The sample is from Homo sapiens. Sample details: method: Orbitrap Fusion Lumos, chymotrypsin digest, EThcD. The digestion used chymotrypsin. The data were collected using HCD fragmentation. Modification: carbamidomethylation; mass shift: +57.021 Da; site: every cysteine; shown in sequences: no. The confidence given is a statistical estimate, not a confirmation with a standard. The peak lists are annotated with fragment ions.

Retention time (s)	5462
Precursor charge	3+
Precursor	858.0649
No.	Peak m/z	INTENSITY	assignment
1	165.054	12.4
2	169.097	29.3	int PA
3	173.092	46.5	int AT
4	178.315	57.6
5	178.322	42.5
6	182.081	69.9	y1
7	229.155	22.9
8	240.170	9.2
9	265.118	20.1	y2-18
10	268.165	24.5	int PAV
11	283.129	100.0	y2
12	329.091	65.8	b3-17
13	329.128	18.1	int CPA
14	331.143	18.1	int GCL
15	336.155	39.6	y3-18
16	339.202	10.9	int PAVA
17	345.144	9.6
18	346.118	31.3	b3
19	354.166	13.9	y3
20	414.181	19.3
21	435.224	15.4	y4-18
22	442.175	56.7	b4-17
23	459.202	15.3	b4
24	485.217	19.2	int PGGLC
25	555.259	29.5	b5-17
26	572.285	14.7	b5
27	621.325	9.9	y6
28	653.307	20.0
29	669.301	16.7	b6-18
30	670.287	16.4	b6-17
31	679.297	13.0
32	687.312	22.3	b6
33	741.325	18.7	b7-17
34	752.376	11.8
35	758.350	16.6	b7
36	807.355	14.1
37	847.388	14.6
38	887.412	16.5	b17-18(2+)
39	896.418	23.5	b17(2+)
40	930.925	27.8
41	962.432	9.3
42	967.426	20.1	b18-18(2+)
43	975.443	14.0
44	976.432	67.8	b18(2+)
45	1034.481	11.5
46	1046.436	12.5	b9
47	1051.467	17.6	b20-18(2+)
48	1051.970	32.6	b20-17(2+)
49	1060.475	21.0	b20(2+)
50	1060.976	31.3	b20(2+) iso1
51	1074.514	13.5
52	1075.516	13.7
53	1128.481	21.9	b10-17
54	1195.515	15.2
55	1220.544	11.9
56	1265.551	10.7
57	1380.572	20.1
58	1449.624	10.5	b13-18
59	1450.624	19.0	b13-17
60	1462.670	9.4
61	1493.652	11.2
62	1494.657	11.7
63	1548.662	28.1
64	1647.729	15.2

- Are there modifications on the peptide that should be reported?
  Negative.

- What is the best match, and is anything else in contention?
  #1 QGCLLDACQVQGHPGGLCPAVATY (prob. 0.99)

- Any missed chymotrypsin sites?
  Yes; the enzyme missed 3, after L4, L5 and L17.

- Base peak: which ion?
  That peak, m/z 283.129, is y2: the last 2 residues (TY), charge 1+.

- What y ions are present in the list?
  y1, y2, y3 and y6.